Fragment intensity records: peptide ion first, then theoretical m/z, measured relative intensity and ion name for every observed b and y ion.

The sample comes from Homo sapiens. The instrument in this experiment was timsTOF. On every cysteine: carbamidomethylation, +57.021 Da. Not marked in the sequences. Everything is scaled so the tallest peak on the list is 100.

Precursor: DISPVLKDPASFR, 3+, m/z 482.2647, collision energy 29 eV
289.158 24% [y5++]
316.150 17% [b3]
322.187 22% [y2]
377.229 21% [b7++]
409.219 32% [y3]
410.719 36% [y7++]
413.203 26% [b4]
467.261 40% [y8++]
480.257 26% [y4]
516.795 21% [y9++]
562.303 17% [b11++]
565.322 62% [y10++]
577.309 100% [y5]
608.838 17% [y11++]
692.336 54% [y6]
820.431 67% [y7]
933.515 32% [y8]
1032.584 15% [y9]
1216.668 3% [y11]

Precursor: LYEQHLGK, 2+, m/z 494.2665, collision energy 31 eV
204.134 9% [y2]
454.277 100% [y4]
582.336 38% [y5]
671.315 73% [b5]
711.378 59% [y6]
784.399 45% [b6]
841.420 27% [b7]
874.442 41% [y7]

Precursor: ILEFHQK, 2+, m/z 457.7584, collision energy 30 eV
356.218 43% [b3]
412.230 98% [y3]
559.299 38% [y4]
688.341 100% [y5]
768.404 44% [b6]
801.425 53% [y6]

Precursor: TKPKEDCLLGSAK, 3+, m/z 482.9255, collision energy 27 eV
362.203 38% [y4]
475.287 75% [y5]
560.787 48% [y10++]
584.340 47% [b5]
588.372 43% [y6]
609.313 100% [y11++]
748.402 15% [y7]
863.429 27% [y8]
972.482 13% [b8]
992.472 46% [y9]

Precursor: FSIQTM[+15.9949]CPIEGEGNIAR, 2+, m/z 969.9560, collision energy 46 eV
246.156 28% [y2]
348.192 62% [b3]
359.240 46% [y3]
476.250 39% [b4]
530.305 56% [y5]
577.298 34% [b5]
716.369 60% [y7]
724.333 54% [b6]
845.411 100% [y8]
884.364 63% [b7]
1055.548 70% [y10]
1215.579 52% [y11]
1223.543 48% [b10]
1362.614 31% [y12]
1466.629 27% [b13]

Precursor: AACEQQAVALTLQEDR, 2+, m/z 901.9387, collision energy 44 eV
547.247 30% [y4]
560.213 100% [b5]
660.331 74% [y5]
688.272 60% [b6]
759.309 57% [b7]
761.379 17% [y6]
858.377 8% [b8]
874.463 18% [y7]
945.500 92% [y8]
1044.568 26% [y9]
1115.605 49% [y10]
1243.664 26% [y11]

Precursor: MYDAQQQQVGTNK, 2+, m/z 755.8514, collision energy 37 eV
419.225 100% [y4]
481.175 78% [b4]
518.293 43% [y5]
646.352 66% [y6]
774.410 67% [y7]
902.469 50% [y8]

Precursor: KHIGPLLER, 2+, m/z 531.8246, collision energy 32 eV
266.161 21% [b2]
304.162 18% [y2]
379.245 17% [b3]
530.330 29% [y4]
533.319 32% [b5]
627.382 46% [y5]
684.404 100% [y6]
797.488 75% [y7]
888.530 10% [b8]
934.547 35% [y8]

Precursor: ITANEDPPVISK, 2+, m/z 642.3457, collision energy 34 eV
347.229 77% [y3]
400.219 92% [b4]
640.403 92% [y6]
755.430 100% [y7]
998.515 59% [y9]
1069.552 88% [y10]

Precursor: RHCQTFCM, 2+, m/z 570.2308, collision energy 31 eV
294.167 93% [b2]
310.089 75% [y2]
454.198 69% [b3]
457.157 56% [y3]
582.257 10% [b4]
683.304 100% [b5]
830.373 73% [b6]

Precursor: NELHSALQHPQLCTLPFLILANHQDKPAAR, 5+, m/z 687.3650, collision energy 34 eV
414.246 46% [y4]
461.746 31% [y8++]
494.236 23% [b4]
515.757 21% [b9++]
518.768 49% [y9++]
542.341 25% [y5]
554.286 58% [y10++]
581.268 27% [b5]
610.828 67% [y11++]
628.313 33% [b11++]
652.305 36% [b6]
657.368 12% [y6]
667.370 67% [y12++]
684.855 5% [b12++]
723.912 65% [y13++]
764.870 53% [b13++]
765.389 20% [b7]
785.426 18% [y7]
797.447 29% [y14++]
815.394 23% [b14++]
845.973 100% [y15++]
871.936 36% [b15++]
893.448 32% [b8]
922.485 21% [y8]
993.996 57% [b17++]
1030.506 49% [b9]
1036.528 29% [y9]
1107.565 52% [y10]
1255.618 14% [b11]
1333.734 24% [y12]

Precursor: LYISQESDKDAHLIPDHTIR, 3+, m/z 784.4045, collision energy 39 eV
277.155 97% [b2]
526.310 78% [y4]
734.372 8% [b6]
738.389 46% [y6]
750.870 16% [b13++]
851.473 25% [y7]
936.431 29% [b8]
937.971 8% [y16++]
964.557 48% [y8]
981.487 56% [y17++]
981.981 87% [b17++]
1038.029 100% [y18++]
1119.561 83% [y19++]